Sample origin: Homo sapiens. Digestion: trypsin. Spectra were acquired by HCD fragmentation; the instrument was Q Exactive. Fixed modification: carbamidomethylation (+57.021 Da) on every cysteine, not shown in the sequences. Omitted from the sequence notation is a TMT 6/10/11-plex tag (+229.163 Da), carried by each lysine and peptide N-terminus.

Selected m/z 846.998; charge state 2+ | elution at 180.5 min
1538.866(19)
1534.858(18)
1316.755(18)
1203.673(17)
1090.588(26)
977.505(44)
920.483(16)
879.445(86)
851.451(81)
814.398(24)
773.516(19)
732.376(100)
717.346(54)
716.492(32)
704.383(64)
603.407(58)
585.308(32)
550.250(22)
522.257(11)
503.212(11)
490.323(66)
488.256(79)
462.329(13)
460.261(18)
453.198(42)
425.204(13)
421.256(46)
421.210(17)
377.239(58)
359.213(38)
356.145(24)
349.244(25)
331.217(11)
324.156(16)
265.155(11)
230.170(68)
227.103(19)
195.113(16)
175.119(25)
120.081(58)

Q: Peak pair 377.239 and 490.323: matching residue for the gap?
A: Measured gap 113.084 versus residue mass 113.084: a match to leucine or isoleucine (L/I).

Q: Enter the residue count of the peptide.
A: The peptide has 13 residues.

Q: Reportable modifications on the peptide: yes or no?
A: No modification to report.

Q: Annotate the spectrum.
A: 175.12: y1+, 421.26: y3+, 920.48: y8+, 977.51: y9+, 1090.59: y10+, 1203.67: y11+, 1316.76: y12+, 377.24: b1+, 490.32: b2+, 603.41: b3+, 716.49: b4+, 773.52: b5+, 349.24: a1+, 462.33: a2+, 120.08: immonium F, 230.17: whole tag

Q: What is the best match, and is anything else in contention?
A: FLLLGPSISDVFR
Probability correct: 99%